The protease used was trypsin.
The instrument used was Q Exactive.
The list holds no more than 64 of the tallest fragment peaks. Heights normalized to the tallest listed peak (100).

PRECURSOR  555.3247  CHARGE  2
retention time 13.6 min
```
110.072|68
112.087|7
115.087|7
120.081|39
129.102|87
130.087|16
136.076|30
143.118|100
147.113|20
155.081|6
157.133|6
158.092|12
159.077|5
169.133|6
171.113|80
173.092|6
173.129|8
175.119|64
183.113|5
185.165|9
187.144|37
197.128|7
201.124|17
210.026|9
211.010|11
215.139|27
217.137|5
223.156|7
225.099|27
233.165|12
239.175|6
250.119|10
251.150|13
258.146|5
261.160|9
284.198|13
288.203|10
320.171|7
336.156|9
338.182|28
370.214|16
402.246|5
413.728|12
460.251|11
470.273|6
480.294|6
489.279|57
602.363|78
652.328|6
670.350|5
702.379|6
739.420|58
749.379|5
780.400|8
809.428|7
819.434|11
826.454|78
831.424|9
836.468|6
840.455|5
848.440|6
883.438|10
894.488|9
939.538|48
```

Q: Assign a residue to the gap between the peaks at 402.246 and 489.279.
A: Taking the difference yields 87.033, in agreement with serine (S), residue mass 87.032.

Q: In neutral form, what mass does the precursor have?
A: With 1.00728 as the proton mass, (m/z − 1.00728) × 2 = 1108.635 Da.

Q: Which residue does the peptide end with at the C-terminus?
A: R, arginine.

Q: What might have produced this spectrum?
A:
* AVLSHLSNLR, 99%

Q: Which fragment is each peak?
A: 110.072 imm. H | 112.087 imm. R-NH3 | 143.118 a(2)+ | 158.092 y(1)-NH3+ | 171.113 b(2)+ | 173.129 int(LS-CO) | 175.119 y(1)+ | 183.113 int(LS-H2O) | 201.124 int(LS) | 223.156 int(HL-CO) | 225.099 int(SH) | 251.150 int(HL) | 284.198 b(3)+ | 288.203 y(2)+ | 320.171 int(LSH-H2O) | 338.182 int(LSH) | 370.214 y(6)++ | 402.246 y(3)+ | 413.728 y(7)++ | 470.273 y(8)++ | 489.279 y(4)+ | 602.363 y(5)+ | 739.420 y(6)+ | 809.428 y(7)-NH3+ | 826.454 y(7)+ | 939.538 y(8)+